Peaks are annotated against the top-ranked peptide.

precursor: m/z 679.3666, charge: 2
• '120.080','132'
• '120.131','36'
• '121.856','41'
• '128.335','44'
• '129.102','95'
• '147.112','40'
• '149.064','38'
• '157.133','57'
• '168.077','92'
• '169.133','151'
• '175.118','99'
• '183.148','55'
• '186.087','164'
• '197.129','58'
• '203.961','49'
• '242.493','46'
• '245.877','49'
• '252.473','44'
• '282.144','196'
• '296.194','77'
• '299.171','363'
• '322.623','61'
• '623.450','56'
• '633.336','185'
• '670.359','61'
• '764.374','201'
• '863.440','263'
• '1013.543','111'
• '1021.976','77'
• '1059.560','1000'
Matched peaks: 175.12 is y1 +R, 633.34 is y5, 764.37 is y6 +M, 863.44 is y7 +V, 1059.56 is y9 +PV, 186.09 is b2 +QG, 299.17 is b3 +L, 168.08 is b2-H2O, 282.14 is b3-NH3, 670.36 is prec-H2O++, 169.13 is int. PV-CO, 197.13 is int. PV, 296.19 is int. PVV, 120.08 is Imm-F
Candidate: QGLPVVMPVFDR (very strong)
PTMs: none; Molecular formula: C62H100N16O16S; Monoisotopic mass: 1356.7224 Da; Precursor error: -2.8 ppm; Intensity explained: 77%; Backbone bonds with an ion: 6 of 11; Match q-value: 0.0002; Measured neutral mass: 1356.719 Da

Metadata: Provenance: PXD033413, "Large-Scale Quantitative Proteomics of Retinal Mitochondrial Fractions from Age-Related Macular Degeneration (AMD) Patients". Taxon: Homo sapiens. Label-free quantitative proteomics of organelle (mitochondria)-enriched fractions of retinal pigment epithelium from human donor eyes, comparing donors without AMD (Minnesota Grading System stage 1) with donors with early AMD (stage 2). The aim is to find dysregulation of the RPE mitochondrial proteome during the transition from healthy aging to early AMD. Experimental condition: material: retinal pigment epithelium, organelle-enriched fraction; clinical group: no AMD (Minnesota Grading System stage 1). enzyme=trypsin. MS instrument: Orbitrap Fusion Lumos.